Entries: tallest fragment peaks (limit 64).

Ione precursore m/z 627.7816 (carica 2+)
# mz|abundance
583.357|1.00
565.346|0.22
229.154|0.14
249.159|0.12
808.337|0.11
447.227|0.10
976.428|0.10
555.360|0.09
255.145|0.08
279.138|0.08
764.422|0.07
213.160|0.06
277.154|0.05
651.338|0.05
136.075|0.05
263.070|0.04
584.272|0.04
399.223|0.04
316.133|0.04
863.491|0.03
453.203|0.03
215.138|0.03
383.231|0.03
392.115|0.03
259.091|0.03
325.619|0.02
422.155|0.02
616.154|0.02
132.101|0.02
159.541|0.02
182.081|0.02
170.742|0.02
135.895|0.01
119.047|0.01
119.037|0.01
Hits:
#1 LYEETGDPAM(ox)L | 75%
Fragment annotation: a2 (249.159) | b7 (808.337) | y4 (447.227) | b9 (976.428) | y2 (279.138) | b2 (277.154) | imm Y (136.075) | internal PAM(ox) (316.133) | y2-CH4SO (215.138) | y4-CH4SO (383.231) | internal YEE (422.155) | y1 (132.101)

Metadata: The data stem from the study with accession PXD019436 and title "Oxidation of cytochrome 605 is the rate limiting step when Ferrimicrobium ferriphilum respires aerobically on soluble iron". The sample under study is from Ferrimicrobium acidiphilum DSM 19497. The sample: strain: DSM 19497; material: cells. Enzyme: trypsin. Spectra from Orbitrap Fusion, fragmentation method HCD.